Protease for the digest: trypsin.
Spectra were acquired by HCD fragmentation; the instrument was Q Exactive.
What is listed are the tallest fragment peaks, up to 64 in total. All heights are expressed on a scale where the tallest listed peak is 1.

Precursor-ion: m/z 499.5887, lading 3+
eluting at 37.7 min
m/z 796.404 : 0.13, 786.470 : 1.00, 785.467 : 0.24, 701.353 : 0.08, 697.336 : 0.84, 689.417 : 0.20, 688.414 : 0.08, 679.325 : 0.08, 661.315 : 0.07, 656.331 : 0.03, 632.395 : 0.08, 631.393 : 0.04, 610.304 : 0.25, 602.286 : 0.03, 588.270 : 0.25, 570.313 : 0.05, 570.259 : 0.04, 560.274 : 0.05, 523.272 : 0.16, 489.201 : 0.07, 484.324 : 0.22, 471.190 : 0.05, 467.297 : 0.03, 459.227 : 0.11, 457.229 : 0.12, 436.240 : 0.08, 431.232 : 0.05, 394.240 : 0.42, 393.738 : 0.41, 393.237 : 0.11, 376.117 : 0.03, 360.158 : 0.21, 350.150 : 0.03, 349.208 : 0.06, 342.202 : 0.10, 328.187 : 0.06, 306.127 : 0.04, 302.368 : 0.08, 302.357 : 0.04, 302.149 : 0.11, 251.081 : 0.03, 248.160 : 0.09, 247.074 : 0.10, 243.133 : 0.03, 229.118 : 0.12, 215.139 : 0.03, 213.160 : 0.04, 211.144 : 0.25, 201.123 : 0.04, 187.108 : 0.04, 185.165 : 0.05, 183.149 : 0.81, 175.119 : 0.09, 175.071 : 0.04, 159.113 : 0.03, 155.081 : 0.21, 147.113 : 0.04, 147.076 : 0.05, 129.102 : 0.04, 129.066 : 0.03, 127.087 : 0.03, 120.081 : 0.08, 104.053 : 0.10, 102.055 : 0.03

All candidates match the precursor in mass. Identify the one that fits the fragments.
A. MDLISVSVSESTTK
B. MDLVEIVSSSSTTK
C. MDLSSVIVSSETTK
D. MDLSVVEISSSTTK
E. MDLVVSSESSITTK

B, sequence MDLVEIVSSSSTTK.

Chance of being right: 99%
Peak assignments: 102.055 (imm. E); 104.053 (imm. M); 129.102 (y1-H2O); 147.113 (y1); 247.074 (b2); 248.160 (y2); 328.187 (int DLV); 342.202 (int LVE); 349.208 (y3); 360.158 (b3); 431.232 (a4); 436.240 (y4); 457.229 (int DLVE); 459.227 (b4); 523.272 (y5); 560.274 (a5); 570.259 (b5-H2O); 588.270 (b5); 610.304 (y6); 679.325 (y7-H2O); 697.336 (y7); 701.353 (b6); 796.404 (y8)